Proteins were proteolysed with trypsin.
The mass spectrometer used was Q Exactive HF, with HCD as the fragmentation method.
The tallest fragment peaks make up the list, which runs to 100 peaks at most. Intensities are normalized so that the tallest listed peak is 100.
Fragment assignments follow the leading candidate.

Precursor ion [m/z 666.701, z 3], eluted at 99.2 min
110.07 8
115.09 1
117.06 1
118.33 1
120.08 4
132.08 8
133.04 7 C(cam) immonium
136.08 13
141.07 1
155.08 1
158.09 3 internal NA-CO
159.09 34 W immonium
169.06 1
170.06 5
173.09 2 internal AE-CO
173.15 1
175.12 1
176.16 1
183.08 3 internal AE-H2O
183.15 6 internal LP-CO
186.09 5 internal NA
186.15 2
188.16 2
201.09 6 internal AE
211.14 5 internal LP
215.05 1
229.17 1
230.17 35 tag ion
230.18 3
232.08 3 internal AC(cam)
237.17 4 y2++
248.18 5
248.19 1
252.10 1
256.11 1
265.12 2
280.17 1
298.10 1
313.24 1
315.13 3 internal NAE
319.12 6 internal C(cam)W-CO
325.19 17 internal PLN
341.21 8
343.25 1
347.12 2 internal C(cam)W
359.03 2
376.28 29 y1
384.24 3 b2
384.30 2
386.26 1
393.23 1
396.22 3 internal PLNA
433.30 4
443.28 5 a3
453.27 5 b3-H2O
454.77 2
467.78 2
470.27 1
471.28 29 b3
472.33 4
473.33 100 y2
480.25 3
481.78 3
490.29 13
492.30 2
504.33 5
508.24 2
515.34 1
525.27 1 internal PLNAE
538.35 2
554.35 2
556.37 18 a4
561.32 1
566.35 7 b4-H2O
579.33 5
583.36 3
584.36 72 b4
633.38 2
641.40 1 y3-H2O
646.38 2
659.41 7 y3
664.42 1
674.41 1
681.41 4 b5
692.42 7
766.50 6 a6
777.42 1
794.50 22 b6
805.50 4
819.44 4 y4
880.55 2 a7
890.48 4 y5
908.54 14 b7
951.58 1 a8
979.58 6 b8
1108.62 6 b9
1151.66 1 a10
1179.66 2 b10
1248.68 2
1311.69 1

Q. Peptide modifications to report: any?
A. Yes, as follows: a TMT 6/10/11-plex tag on the N-terminus, carbamidomethylation on C11 and a TMT 6/10/11-plex tag on K14.

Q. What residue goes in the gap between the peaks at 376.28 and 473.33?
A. The separation is 97.05, consistent with proline (P) at residue mass 97.05.

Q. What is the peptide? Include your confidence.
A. (tmt)-PGSLPLNAEAC(cam)WPK(tmt)
Confidence: confident